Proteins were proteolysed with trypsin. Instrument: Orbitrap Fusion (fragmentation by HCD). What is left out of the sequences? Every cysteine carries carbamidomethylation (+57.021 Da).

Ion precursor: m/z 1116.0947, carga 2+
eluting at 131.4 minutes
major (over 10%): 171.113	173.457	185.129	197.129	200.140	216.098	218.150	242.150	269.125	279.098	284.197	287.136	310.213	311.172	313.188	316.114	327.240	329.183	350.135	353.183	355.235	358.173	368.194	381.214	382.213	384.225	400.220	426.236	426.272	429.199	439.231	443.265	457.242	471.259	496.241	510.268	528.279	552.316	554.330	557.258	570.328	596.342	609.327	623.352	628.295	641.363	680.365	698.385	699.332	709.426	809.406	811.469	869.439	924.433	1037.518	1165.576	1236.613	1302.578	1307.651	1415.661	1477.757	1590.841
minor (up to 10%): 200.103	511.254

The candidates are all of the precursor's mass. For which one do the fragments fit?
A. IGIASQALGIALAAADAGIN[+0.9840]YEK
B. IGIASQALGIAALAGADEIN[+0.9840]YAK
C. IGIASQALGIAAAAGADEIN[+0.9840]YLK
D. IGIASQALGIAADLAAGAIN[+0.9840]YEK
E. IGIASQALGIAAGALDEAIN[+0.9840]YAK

Selected: E, IGIASQALGIAAGALDEAIN[+0.9840]YAK.

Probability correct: 99%
Explained peaks: 496.241 y(4) | 381.214 y(3) | 609.327 y(5) | 1307.651 y(13) | 680.365 y(6) | 287.136 int ASQ | 641.363 b(7) | 1165.576 y(11) | 242.150 int GIA | 1477.757 y(15) | 809.406 y(7) | 218.150 y(2) | 313.188 int QAL | 1236.613 y(12) | 570.328 b(6) | 623.352 b(7)-H2O | 355.235 b(4) | 284.197 b(3) | 924.433 y(8) | 358.173 int ASQA | 552.316 b(6)-H2O | 269.125 int ASQ-H2O | 216.098 int SQ | 329.183 int GIAS | 327.240 a(4) | 316.114 int DEA | 171.113 b(2) | 1037.518 y(9) | 200.140 y(2)-H2O | 429.199 int ALDE | 400.220 int IASQ | 350.135 int N[+0.9840]YA | 185.129 int IA | 279.098 int N[+0.9840]Y | 1590.841 y(16) | 811.469 b(9) | 200.103 int QA